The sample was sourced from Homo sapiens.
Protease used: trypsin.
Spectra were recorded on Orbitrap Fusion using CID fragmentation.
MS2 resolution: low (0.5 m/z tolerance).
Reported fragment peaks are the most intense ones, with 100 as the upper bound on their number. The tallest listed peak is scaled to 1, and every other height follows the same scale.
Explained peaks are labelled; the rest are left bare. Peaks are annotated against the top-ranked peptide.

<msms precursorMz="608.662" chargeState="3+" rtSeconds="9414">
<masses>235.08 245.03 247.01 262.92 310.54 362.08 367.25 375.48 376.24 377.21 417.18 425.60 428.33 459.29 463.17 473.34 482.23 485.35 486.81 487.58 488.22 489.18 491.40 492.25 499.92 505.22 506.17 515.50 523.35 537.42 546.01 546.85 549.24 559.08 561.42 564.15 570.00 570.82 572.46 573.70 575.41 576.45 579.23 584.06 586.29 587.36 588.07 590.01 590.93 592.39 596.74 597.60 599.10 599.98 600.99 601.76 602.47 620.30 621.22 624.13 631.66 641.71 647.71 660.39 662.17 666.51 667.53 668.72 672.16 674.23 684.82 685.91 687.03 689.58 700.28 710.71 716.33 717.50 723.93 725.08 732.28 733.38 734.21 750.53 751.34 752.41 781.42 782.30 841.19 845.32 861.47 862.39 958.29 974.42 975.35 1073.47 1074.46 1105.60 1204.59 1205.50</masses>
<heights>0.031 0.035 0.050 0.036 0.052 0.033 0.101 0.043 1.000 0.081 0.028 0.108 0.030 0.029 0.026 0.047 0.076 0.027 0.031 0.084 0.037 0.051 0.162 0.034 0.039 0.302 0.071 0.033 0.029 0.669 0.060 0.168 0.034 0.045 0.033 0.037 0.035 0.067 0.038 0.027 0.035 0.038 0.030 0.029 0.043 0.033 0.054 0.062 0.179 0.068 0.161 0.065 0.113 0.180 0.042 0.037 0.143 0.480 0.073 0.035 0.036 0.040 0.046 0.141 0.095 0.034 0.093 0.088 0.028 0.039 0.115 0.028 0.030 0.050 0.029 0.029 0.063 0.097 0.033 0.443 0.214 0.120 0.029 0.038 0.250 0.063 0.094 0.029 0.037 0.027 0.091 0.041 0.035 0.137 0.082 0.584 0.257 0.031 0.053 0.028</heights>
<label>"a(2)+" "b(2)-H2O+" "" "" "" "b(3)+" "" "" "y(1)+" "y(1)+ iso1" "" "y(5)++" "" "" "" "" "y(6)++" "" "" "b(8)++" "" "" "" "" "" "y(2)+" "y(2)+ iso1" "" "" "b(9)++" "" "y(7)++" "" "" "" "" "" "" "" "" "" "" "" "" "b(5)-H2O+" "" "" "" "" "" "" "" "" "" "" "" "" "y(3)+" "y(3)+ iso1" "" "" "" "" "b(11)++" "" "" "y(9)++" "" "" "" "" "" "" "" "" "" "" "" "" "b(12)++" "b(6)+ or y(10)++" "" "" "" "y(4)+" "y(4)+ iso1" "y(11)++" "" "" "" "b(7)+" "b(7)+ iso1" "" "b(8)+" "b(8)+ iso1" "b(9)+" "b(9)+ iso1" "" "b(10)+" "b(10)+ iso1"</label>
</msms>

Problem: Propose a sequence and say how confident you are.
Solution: VYVELQELVMDEK(+229.16) (99%)

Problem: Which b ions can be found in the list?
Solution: b3, b7, b8, b9, b10, b11 and b12.